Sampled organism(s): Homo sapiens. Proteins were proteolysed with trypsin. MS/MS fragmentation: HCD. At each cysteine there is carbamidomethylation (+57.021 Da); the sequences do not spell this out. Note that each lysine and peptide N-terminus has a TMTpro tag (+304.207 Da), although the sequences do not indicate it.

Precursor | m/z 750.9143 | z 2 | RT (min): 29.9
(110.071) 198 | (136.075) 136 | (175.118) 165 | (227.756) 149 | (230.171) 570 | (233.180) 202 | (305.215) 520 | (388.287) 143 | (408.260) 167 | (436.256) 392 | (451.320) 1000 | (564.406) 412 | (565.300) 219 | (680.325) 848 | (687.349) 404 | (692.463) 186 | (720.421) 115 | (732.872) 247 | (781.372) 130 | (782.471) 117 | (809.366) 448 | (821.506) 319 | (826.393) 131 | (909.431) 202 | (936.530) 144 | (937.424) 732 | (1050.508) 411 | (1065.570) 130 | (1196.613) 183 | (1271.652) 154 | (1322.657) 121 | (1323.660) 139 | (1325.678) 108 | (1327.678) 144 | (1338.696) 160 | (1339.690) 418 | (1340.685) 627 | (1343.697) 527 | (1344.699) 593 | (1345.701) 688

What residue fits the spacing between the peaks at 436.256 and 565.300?
Subtraction gives 129.044, which matches the residue mass of glutamate (E) (129.043).

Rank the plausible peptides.
  MEDEQLK [0.99]

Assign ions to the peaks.
whole tag: 305.215
a1: 408.260
b1: 436.256
y1: 451.320
y2: 564.406
b2: 565.300
b3: 680.325
y3: 692.463
a4: 781.372
b4: 809.366
y4: 821.506
a5: 909.431
y5: 936.530
b5: 937.424
b6: 1050.508
y6: 1065.570

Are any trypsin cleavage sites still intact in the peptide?
No, none.

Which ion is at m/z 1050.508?
The peak at m/z 1050.508 is the ion b6, which here means the first 6 residues (MEDEQL), charge 1+.